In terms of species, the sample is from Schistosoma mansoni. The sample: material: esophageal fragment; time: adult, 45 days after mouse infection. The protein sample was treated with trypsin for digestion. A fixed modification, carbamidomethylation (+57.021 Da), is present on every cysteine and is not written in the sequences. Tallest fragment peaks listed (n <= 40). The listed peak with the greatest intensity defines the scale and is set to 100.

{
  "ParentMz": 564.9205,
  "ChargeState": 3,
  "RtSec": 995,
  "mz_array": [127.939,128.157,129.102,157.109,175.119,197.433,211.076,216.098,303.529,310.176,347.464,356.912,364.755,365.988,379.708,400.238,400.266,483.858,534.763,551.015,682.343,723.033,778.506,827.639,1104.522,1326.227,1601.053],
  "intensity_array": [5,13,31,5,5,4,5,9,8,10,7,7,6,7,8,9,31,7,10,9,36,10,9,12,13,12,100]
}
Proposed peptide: TNEHSNNDVEDKYK
Estimated confidence: 0.60
Precursor neutral mass: 1691.740 Da
Matched peaks:
- y1-H2O, 129.102
- b2, 216.098
- y2, 310.176
- y5, 682.343